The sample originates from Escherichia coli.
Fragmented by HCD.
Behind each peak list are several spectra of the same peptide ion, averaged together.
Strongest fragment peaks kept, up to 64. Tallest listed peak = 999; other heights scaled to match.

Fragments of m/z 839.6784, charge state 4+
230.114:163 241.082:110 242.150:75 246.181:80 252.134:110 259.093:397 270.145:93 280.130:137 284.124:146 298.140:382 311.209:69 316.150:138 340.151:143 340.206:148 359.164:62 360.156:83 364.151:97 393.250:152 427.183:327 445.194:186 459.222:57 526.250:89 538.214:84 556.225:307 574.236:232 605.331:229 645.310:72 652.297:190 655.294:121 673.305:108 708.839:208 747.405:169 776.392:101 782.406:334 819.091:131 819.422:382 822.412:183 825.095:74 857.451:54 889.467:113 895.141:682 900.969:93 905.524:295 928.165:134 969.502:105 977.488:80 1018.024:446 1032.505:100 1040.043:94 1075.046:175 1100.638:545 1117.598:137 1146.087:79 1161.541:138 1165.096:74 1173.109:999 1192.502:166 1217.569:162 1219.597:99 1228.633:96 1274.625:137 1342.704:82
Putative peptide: ESVEEVPLQPVNPHSANRPQVVSDAAPDFVK
Probability: 99%
Runners-up: none
Mods: none; Share of listed intensity explained: 59%; Backbone bonds with an ion: 14 of 30; Residues whose order the peaks leave open: E1-V3, P7-L8, P10-V11, S15-D24, P27-D28, V30-K31
Annotation: EE-H2O internal = 241.08 | LQ internal = 242.15 | y2 = 246.18 | EE internal = 259.09 | APD internal = 284.12 | b3-H2O = 298.14 | b3 = 316.15 | PDF internal = 360.16 | y3 = 393.25 | b4-H2O = 427.18 | b4 = 445.19 | PDFV internal = 459.22 | b5-H2O = 556.23 | b5 = 574.24 | y5 = 605.33 | a6 = 645.31 | b6-H2O = 655.29 | b6 = 673.31 | y7 = 747.41 | y22^3+ = 782.41 | y23^3+ = 825.10 | y25^3+ = 895.14 | y17^2+ = 900.97 | y26^3+ = 928.17 | y18^2+ = 969.50 | y19^2+ = 1018.02 | b19-NH3^2+ = 1032.51 | y20^2+ = 1075.05 | b21-NH3^2+ = 1146.09 | y22^2+ = 1173.11 | y23-NH3^2+ = 1228.63